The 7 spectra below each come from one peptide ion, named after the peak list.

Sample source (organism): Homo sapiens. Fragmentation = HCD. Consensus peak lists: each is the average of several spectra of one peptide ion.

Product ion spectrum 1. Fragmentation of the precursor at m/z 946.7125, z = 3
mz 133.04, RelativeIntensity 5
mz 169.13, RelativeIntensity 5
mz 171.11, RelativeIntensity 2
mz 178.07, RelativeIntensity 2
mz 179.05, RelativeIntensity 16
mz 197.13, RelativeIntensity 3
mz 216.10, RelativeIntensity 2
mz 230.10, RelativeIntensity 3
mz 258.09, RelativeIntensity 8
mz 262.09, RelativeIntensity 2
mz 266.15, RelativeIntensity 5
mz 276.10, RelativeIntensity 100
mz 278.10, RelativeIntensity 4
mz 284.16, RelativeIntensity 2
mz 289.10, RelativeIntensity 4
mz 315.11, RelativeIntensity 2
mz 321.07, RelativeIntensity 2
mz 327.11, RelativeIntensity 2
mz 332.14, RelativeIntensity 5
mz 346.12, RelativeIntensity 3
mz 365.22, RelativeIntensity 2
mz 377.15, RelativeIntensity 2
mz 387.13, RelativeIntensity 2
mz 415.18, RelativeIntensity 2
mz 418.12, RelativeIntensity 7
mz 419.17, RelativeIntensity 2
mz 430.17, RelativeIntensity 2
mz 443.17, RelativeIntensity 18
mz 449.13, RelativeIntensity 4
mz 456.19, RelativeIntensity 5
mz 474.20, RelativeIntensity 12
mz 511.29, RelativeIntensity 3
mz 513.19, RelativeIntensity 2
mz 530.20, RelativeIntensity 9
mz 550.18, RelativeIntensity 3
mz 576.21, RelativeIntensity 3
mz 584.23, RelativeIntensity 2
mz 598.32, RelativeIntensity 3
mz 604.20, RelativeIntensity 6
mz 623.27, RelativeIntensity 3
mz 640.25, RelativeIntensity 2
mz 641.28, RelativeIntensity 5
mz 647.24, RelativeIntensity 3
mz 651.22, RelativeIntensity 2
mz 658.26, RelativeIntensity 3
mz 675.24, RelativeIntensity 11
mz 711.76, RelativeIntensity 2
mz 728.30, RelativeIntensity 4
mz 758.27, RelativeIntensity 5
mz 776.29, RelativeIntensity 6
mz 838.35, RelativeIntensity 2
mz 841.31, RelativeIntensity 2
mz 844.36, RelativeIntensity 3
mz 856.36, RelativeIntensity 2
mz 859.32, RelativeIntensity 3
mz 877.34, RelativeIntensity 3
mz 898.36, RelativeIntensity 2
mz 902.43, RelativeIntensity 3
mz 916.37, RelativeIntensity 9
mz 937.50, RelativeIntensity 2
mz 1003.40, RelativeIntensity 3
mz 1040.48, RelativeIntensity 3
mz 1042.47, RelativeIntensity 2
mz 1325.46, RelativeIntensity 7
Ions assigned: 179.05 y1 | 276.10 y2 | 377.15 y3 | 474.20 y4 | 916.37 y8 | 1003.40 y9 | 258.09 b2 | 418.12 b3 | 604.20 b4 | 675.24 b5 | 776.29 b6 | 877.34 b7 | 1325.46 b10 | 456.19 y4-H2O | 641.28 y6-H2O | 898.36 y8-H2O | 758.27 b6-H2O | 859.32 b7-H2O | 230.10 a2 | 576.21 a4 | 647.24 a5 | 169.13 PV-CO internal | 197.13 PV internal | 216.10 QS internal | 262.09 TC[Carbamidomethyl] internal | 266.15 PVS-H2O internal | 284.16 PVS internal | 289.10 C[Carbamidomethyl]Q internal | 315.11 PC[Carbamidomethyl]G internal | 321.07 C[Carbamidomethyl]C[Carbamidomethyl] internal | 346.12 C[Carbamidomethyl]GQ internal | 443.17 PC[Carbamidomethyl]GQ internal | 449.13 C[Carbamidomethyl]C[Carbamidomethyl]Q internal | 511.29 PVSVQ internal | 550.18 TC[Carbamidomethyl]C[Carbamidomethyl]Q internal | 598.32 PVSVQS internal | 133.04 imm C(cam)
Top hit: PC[Carbamidomethyl]C[Carbamidomethyl]WATTC[Carbamidomethyl]C[Carbamidomethyl]QPVSVQSPC[Carbamidomethyl]GQPTPC[Carbamidomethyl]
Reliability: 0.99
Other contenders: none found
Modified residues: carbamidomethylation on C2, carbamidomethylation on C3, carbamidomethylation on C8, carbamidomethylation on C9, carbamidomethylation on C18 and carbamidomethylation on C24 | Chemical formula: C114H176N34O39S6 | Bond coverage: 13 of 23 | Protein's organism: Homo sapiens | Stretches of unproven order: P1-C2, C8-Q10, P11-Q15, P17-Q20

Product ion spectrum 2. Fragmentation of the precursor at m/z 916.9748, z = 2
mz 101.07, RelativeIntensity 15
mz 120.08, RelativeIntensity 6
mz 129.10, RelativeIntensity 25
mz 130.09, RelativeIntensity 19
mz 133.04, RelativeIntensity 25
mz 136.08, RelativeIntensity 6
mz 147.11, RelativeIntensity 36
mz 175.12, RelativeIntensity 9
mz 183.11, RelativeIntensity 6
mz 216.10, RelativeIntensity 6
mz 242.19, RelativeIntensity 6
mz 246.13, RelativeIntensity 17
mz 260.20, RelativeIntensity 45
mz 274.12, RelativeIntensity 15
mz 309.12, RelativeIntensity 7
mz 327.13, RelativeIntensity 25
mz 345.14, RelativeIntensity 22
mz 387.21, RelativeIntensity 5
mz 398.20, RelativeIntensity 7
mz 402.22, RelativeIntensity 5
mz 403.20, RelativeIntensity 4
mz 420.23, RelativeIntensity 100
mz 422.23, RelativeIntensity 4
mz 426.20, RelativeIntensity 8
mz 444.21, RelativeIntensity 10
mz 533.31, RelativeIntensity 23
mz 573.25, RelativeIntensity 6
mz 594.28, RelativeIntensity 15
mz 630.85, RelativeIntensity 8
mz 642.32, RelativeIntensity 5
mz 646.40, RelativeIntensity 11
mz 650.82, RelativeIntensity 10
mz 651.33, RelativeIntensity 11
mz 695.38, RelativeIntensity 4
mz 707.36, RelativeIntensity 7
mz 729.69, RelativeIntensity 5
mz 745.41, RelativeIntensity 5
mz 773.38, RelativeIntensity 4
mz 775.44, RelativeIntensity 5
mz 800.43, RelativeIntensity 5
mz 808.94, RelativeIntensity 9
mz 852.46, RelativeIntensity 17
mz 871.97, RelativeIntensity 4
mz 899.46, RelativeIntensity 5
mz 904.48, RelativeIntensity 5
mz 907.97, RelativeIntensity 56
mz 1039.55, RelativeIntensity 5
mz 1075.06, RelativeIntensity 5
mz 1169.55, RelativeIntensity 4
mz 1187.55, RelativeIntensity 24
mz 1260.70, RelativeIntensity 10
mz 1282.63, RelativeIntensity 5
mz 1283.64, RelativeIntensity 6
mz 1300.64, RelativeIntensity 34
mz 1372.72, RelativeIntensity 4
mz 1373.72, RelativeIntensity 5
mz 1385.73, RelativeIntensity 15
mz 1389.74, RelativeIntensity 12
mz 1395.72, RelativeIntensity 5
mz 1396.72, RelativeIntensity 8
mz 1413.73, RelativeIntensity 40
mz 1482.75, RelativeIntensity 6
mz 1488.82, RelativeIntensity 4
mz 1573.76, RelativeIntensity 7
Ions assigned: 147.11 y1 | 260.20 y2 | 420.23 y3 | 533.31 y4 | 646.40 y5 | 775.44 y6 | 904.48 y7 | 1260.70 y10 | 630.85 y10++ | 1389.74 y11 | 695.38 y11++ | 1488.82 y12 | 808.94 y13++ | 852.46 y14++ | 345.14 b3 | 444.21 b4 | 573.25 b5 | 1187.55 b10 | 594.28 b10++ | 1300.64 b11 | 650.82 b11++ | 1413.73 b12 | 707.36 b12++ | 1573.76 b13 | 129.10 y1-H2O | 130.09 y1-NH3 | 242.19 y2-H2O | 402.22 y3-H2O | 403.20 y3-NH3 | 1372.72 y11-NH3 | 800.43 y13-NH3++ | 327.13 b3-H2O | 426.20 b4-H2O | 1169.55 b10-H2O | 1282.63 b11-H2O | 1395.72 b12-H2O | 1385.73 a12 | 907.97 precursor-H2O++ | 216.10 SQ internal | 246.13 IC[Carbamidomethyl]-CO internal | 274.12 IC[Carbamidomethyl] internal | 387.21 LIC[Carbamidomethyl] internal | 101.07 imm Q | 133.04 imm C(cam) | 651.33 b11++ 13C | 1283.64 b11-H2O 13C | 1373.72 y11-NH3 13C | 1396.72 b12-H2O 13C
Top hit: ESQVESLREELIC[Carbamidomethyl]LK
Reliability: 0.99
Other contenders: none found
Modified residues: carbamidomethylation on C13 | Chemical formula: C77H133N21O28S | Bond coverage: 12 of 14 | Protein's organism: Homo sapiens | Stretches of unproven order: S6-R8

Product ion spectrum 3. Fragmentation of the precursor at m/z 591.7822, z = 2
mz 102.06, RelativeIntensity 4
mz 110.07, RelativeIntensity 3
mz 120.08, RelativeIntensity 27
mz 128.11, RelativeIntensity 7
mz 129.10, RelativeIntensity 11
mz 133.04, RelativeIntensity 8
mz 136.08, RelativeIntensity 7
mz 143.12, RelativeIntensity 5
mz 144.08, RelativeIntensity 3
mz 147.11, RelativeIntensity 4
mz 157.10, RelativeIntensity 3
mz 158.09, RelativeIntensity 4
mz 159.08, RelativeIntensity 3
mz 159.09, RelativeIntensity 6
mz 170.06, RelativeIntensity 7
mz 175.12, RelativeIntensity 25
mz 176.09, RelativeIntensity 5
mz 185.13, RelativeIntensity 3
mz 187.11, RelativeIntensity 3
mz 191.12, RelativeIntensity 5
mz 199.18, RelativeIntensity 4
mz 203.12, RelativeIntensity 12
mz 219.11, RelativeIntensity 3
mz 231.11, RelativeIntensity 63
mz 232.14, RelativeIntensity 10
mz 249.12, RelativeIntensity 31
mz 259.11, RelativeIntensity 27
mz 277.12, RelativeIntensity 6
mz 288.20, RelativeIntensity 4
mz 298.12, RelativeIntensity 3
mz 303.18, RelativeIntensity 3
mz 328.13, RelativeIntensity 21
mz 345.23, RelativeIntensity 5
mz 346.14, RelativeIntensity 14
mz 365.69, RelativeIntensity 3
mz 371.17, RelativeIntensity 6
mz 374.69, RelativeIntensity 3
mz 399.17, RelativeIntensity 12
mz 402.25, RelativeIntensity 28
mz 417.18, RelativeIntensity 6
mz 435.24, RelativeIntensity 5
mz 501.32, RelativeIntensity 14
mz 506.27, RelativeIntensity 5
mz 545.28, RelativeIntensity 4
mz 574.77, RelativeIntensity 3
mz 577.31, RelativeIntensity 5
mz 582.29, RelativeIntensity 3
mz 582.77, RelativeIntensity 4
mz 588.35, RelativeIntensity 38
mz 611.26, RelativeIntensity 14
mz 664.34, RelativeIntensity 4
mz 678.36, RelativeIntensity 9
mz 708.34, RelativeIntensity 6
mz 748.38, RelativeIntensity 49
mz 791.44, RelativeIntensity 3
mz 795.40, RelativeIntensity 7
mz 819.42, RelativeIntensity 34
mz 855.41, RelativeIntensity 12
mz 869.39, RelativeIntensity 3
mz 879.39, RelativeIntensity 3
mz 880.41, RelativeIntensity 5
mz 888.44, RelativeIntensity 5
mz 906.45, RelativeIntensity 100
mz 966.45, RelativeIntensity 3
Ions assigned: 175.12 y1 | 232.14 y2 | 345.23 y3 | 402.25 y4 | 501.32 y5 | 588.35 y6 | 748.38 y7 | 374.69 y7++ | 819.42 y8 | 906.45 y9 | 277.12 b2 | 158.09 y1-NH3 | 365.69 y7-H2O++ | 888.44 y9-H2O | 259.11 b2-H2O | 346.14 b3-H2O | 417.18 b4-H2O | 102.06 a1 | 249.12 a2 | 582.77 precursor-H2O++ | 129.10 VG-CO internal | 157.10 VG internal | 159.08 SA internal | 187.11 SV internal | 120.08 imm F | 133.04 imm C(cam)
Top hit: [Acetyl]-SFSAC[Carbamidomethyl]SVGLGR
Reliability: 0.99
Other contenders: none found
Modified residues: acetylation on the N-terminus and carbamidomethylation on C5 | Chemical formula: C49H79N15O17S | Bond coverage: 9 of 10 | Protein's organism: Homo sapiens | Stretches of unproven order: S1-F2

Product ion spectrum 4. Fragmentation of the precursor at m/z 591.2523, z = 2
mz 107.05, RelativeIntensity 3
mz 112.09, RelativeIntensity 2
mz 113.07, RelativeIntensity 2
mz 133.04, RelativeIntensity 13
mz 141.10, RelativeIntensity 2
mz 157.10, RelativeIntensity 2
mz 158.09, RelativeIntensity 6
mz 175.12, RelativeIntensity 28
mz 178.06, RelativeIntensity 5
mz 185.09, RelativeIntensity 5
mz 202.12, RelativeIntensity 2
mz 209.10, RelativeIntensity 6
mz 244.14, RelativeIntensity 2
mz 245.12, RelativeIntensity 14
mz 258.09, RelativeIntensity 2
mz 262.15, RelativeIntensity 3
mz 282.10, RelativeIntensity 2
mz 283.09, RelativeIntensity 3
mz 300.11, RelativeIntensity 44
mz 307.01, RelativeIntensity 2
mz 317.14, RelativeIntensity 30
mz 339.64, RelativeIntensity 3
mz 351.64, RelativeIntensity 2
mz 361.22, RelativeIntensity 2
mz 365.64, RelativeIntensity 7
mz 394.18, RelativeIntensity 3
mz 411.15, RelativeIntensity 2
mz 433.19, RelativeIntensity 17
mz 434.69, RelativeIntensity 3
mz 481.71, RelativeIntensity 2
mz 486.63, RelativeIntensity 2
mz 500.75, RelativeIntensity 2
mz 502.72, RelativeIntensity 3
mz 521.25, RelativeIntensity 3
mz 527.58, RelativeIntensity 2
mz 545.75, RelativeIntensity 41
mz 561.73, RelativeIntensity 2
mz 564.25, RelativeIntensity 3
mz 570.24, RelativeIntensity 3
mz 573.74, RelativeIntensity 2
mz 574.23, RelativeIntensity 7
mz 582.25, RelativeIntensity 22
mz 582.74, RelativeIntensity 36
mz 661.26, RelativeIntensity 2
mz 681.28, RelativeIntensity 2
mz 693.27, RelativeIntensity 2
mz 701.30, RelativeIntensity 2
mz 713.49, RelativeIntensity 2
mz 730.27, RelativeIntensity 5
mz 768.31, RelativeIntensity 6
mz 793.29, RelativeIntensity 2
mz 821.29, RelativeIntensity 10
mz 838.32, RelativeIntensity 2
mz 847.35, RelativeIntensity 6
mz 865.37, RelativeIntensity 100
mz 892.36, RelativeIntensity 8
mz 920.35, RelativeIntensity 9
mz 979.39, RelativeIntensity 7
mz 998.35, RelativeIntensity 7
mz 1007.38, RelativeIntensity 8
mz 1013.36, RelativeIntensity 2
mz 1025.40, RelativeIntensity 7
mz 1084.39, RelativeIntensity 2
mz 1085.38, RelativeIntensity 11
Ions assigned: 175.12 y1 | 262.15 y2 | 361.22 y3 | 521.25 y4 | 681.28 y5 | 768.31 y6 | 865.37 y7 | 433.19 y7++ | 317.14 b2 | 661.26 b5 | 821.29 b6 | 411.15 b6++ | 920.35 b7 | 1007.38 b8 | 158.09 y1-NH3 | 244.14 y2-H2O | 245.12 y2-NH3 | 847.35 y7-H2O | 502.72 y8-NH3++ | 300.11 b2-NH3 | 133.04 a1 | 793.29 a6 | 892.36 a7 | 979.39 a8 | 582.25 precursor-H2O++ | 582.74 precursor-NH3++ | 157.10 PS-CO internal | 185.09 PS internal | 112.09 imm R-NH3
Top hit: C[Carbamidomethyl]RPSC[Carbamidomethyl]C[Carbamidomethyl]VSR
Reliability: 0.99
Other contenders: none found
Modified residues: carbamidomethylation on C1, carbamidomethylation on C5 and carbamidomethylation on C6 | Chemical formula: C43H76N18O15S3 | Bond coverage: 7 of 8 | Stretches of unproven order: C1-R2

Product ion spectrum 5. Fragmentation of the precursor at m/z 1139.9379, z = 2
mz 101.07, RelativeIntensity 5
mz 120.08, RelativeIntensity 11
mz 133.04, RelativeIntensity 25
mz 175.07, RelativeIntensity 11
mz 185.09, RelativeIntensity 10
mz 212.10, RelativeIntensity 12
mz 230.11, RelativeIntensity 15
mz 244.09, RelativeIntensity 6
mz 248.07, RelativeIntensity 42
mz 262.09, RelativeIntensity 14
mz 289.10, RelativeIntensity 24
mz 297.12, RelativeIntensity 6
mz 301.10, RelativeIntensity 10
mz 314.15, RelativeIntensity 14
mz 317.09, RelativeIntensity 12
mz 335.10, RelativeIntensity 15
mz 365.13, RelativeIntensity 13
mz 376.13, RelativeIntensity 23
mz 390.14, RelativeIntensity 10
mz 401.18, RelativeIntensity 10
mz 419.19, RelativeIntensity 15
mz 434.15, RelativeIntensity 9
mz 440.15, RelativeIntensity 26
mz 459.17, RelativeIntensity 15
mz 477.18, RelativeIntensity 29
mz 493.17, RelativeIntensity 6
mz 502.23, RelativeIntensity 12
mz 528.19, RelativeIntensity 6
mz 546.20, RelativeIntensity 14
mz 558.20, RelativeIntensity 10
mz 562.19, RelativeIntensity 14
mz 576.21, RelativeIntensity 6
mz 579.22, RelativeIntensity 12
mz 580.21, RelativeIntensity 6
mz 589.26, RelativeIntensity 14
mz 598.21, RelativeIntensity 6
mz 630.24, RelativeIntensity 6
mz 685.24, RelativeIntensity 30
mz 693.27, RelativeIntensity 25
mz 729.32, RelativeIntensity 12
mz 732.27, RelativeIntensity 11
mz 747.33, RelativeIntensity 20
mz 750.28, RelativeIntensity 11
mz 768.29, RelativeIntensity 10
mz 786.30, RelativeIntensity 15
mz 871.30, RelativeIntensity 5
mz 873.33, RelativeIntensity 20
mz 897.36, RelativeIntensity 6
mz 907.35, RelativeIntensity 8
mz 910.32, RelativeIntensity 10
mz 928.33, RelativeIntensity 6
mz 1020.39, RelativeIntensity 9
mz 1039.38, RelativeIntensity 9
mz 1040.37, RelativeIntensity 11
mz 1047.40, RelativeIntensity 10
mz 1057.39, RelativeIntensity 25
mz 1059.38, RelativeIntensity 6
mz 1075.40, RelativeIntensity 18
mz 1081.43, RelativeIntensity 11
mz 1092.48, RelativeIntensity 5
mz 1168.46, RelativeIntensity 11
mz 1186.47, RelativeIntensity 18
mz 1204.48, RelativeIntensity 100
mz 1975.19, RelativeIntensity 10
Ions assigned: 440.15 y4 | 598.21 y6 | 685.24 y7 | 786.30 y8 | 873.33 y9 | 1020.39 y10 | 1204.48 y12 | 248.07 b2 | 376.13 b3 | 477.18 b4 | 871.30 b7 | 928.33 b8 | 1075.40 b9 | 175.07 y2-H2O | 768.29 y8-H2O | 1186.47 y12-H2O | 459.17 b4-H2O | 546.20 b5-H2O | 693.27 b6-H2O | 910.32 b8-H2O | 1057.39 b9-H2O | 1047.40 a9 | 185.09 PS internal | 212.10 QT-H2O internal | 230.11 QT internal | 262.09 TC[Carbamidomethyl] internal | 289.10 C[Carbamidomethyl]Q internal | 317.09 C[Carbamidomethyl]SS-H2O internal | 335.10 C[Carbamidomethyl]SS internal | 365.13 FC[Carbamidomethyl]G internal | 390.14 C[Carbamidomethyl]QT internal | 419.19 PSFS internal | 101.07 imm Q | 120.08 imm F | 133.04 imm C(cam)
Top hit: SC[Carbamidomethyl]QTSFC[Carbamidomethyl]GFPSFSTSGTC[Carbamidomethyl]SSS
Reliability: 0.99
Other contenders: none found
Modified residues: carbamidomethylation on C2, carbamidomethylation on C7 and carbamidomethylation on C18 | Chemical formula: C92H135N25O37S3 | Bond coverage: 12 of 20 | Protein's organism: Homo sapiens | Stretches of unproven order: S1-C2, S5-C7, P10-S11, G16-T17, C18-S21

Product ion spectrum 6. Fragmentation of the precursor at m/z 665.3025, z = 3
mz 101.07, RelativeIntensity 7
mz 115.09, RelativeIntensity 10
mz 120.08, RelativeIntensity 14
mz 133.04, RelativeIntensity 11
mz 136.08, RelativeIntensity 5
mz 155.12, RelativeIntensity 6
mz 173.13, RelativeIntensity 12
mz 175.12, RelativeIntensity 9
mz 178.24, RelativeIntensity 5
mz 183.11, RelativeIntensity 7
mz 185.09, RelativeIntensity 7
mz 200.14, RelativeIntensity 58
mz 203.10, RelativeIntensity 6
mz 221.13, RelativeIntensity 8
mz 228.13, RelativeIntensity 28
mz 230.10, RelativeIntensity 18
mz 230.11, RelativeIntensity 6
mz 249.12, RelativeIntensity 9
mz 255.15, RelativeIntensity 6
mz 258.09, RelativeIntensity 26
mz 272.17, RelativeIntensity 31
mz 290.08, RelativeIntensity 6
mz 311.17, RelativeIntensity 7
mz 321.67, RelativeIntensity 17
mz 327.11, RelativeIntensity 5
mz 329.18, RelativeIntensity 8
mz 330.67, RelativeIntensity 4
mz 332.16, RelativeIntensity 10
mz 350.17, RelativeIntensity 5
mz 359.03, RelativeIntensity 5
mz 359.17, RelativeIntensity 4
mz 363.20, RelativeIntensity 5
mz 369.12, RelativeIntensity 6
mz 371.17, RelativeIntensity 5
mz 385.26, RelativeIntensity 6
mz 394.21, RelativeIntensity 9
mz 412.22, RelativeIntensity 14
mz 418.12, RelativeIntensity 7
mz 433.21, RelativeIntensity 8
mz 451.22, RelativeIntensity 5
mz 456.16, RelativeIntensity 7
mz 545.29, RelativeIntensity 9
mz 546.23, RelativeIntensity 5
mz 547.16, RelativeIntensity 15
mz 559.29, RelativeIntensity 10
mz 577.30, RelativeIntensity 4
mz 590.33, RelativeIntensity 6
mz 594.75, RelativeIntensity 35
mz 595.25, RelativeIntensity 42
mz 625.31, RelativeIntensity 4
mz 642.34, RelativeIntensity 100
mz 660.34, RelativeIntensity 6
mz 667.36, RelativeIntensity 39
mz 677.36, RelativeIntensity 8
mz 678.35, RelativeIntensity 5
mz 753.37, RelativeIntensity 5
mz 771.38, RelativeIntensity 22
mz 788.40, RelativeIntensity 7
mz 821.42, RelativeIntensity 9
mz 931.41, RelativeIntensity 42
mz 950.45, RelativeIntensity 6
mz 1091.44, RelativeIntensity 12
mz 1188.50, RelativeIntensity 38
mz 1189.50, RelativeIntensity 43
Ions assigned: 175.12 y1 | 272.17 y2 | 385.26 y3 | 545.29 y4 | 642.34 y5 | 321.67 y5++ | 771.38 y6 | 931.41 y7 | 1091.44 y8 | 546.23 y8++ | 1188.50 y9 | 594.75 y9++ | 228.13 b2 | 329.18 b3 | 577.30 b5 | 678.35 b6 | 255.15 y2-NH3 | 625.31 y5-NH3 | 753.37 y6-H2O | 311.17 b3-H2O | 412.22 b4-H2O | 559.29 b5-H2O | 660.34 b6-H2O | 788.40 b7-H2O | 200.14 a2 | 185.09 TT-H2O internal | 203.10 TT internal | 221.13 TF-CO internal | 230.10 PC[Carbamidomethyl]-CO internal | 230.11 TQ internal | 249.12 TF internal | 258.09 PC[Carbamidomethyl] internal | 290.08 C[Carbamidomethyl]E internal | 332.16 TTF-H2O internal | 350.17 TTF internal | 371.17 PC[Carbamidomethyl]L internal | 418.12 PC[Carbamidomethyl]C[Carbamidomethyl] internal | 451.22 TTFT internal | 547.16 PC[Carbamidomethyl]C[Carbamidomethyl]E internal | 101.07 imm Q | 120.08 imm F | 133.04 imm C(cam) | 595.25 y9++ 13C | 1189.50 y9 13C
Top hit: NLTTFTQPC[Carbamidomethyl]C[Carbamidomethyl]EPC[Carbamidomethyl]LPR
Reliability: 0.99
Other contenders: none found
Modified residues: carbamidomethylation on C9, carbamidomethylation on C10 and carbamidomethylation on C13 | Chemical formula: C83H132N24O27S3 | Bond coverage: 13 of 15 | Stretches of unproven order: N1-L2, T4-F5

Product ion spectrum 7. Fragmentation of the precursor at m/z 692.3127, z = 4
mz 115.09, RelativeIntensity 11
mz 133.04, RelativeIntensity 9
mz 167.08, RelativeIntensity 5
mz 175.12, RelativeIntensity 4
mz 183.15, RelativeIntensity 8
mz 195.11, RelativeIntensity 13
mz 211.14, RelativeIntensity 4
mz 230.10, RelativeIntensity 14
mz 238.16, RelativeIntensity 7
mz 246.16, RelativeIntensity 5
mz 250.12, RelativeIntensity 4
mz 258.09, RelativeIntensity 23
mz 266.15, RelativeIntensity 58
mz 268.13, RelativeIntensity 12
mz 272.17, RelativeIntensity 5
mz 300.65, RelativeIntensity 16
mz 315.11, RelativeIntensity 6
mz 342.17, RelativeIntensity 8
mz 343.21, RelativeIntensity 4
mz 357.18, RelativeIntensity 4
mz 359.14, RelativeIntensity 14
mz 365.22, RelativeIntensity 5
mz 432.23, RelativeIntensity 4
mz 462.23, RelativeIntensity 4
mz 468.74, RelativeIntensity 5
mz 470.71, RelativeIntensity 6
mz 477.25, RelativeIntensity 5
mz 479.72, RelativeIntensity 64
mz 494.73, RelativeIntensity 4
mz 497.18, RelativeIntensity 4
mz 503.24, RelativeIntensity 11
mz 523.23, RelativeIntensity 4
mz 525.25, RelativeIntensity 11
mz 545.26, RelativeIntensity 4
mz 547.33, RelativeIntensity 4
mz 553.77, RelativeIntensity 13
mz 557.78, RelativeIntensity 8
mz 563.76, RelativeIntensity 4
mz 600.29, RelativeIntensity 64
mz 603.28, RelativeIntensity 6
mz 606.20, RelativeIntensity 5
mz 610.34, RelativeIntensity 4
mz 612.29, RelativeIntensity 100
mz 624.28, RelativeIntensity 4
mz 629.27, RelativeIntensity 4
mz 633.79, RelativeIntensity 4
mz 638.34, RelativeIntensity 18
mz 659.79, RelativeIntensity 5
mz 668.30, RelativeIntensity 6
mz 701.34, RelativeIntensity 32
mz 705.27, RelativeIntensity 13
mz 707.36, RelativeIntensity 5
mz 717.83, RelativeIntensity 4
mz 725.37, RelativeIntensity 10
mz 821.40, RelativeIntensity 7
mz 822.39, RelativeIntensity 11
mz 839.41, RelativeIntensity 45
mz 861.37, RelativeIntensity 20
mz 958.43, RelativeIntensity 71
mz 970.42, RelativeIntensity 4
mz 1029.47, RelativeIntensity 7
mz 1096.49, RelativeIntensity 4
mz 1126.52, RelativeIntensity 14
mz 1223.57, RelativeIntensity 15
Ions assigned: 175.12 y1 | 272.17 y2 | 343.21 y3 | 503.24 y4 | 600.29 y5 | 300.65 y5++ | 701.34 y6 | 861.37 y7 | 958.43 y8 | 479.72 y8++ | 1029.47 y9 | 1126.52 y10 | 563.76 y10++ | 1223.57 y11 | 612.29 y11++ | 211.14 b2 | 365.22 b4 | 525.25 b5 | 638.34 b6 | 725.37 b7 | 839.41 b8 | 1096.49 b10 | 342.17 y6-H2O++ | 470.71 y8-H2O++ | 603.28 y11-H2O++ | 707.36 b7-H2O | 821.40 b8-H2O | 822.39 b8-NH3 | 183.15 a2 | 610.34 a6 | 195.11 PP internal | 230.10 PC[Carbamidomethyl]-CO internal | 258.09 PC[Carbamidomethyl] internal | 266.15 PPA internal | 315.11 GPC[Carbamidomethyl] internal | 359.14 PC[Carbamidomethyl]T internal | 523.23 PPAPC[Carbamidomethyl] internal | 606.20 PC[Carbamidomethyl]TSC[Carbamidomethyl] internal | 624.28 PPAPC[Carbamidomethyl]T internal | 705.27 PC[Carbamidomethyl]TSC[Carbamidomethyl]V internal | 133.04 imm C(cam)
Top hit: PIGPC[Carbamidomethyl]LSNPC[Carbamidomethyl]TSC[Carbamidomethyl]VPPAPC[Carbamidomethyl]TPC[Carbamidomethyl]APR
Reliability: 0.99
Other contenders: none found
Modified residues: carbamidomethylation on C5, carbamidomethylation on C10, carbamidomethylation on C13, carbamidomethylation on C19 and carbamidomethylation on C22 | Chemical formula: C114H184N34O36S5 | Bond coverage: 18 of 24 | Protein's organism: Homo sapiens | Stretches of unproven order: P1-I2, G3-P4, P9-C10, T11-V14